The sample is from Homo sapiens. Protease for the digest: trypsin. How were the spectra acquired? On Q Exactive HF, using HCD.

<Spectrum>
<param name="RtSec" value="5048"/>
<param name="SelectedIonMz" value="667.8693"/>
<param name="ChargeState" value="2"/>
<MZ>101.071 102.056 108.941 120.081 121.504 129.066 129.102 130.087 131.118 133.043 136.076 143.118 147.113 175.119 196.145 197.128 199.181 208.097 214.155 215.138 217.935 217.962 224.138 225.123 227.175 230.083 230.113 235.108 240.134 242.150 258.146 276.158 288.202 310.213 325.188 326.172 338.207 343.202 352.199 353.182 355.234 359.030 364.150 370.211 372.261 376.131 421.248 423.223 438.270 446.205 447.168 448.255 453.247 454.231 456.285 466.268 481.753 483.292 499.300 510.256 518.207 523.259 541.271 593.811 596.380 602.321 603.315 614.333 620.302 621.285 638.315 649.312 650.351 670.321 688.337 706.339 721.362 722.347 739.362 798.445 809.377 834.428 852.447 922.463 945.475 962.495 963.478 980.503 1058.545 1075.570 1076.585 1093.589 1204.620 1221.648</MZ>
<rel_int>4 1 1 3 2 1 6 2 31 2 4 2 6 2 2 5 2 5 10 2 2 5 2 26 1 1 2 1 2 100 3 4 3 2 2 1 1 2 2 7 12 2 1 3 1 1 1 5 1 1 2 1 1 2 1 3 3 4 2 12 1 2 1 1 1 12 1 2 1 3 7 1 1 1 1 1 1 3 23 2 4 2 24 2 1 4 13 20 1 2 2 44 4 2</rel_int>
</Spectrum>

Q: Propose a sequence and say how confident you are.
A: IQIQLTQSFEK (almost certain)

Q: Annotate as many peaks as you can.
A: 242.150 (b2) | 1093.589 (y9) | 225.123 (b2-NH3) | 852.447 (y7) | 739.362 (y6) | 980.503 (y8) | 963.478 (y8-NH3) | 510.256 (y4) | 602.321 (y10-H2O++) | 355.234 (b3) | 214.155 (a2) | 638.315 (y5) | 147.113 (y1) | 129.102 (y1-H2O) | 197.128 (int(LT-H2O)) | 423.223 (y3) | 1204.620 (y10-NH3) | 101.071 (imm(Q)) | 962.495 (y8-H2O) | 276.158 (y2) | 483.292 (b4) | 120.081 (imm(F)) | 621.285 (y5-NH3) | 258.146 (y2-H2O) | 466.268 (b4-NH3) | 370.211 (int(QIQ)) | 481.753 (y8-H2O++) | 230.113 (int(TQ)) | 130.087 (y1-NH3) | 834.428 (y7-H2O) | 1075.570 (y9-H2O) | 224.138 (b2-H2O) | 215.138 (int(LT)) | 1221.648 (y10) | 364.150 (int(SFE)) | 620.302 (y5-H2O) | 102.056 (imm(E)) | 338.207 (b3-NH3) | 235.108 (int(SF)) | 596.380 (b5) | 456.285 (int(IQLT))

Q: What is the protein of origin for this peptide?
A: R3H domain-containing protein 1 (R3HDM1, Q15032), residues 104 to 114.

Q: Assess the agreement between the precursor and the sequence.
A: The calculated m/z equals 667.8694; accordingly, the error equals -0.1 ppm.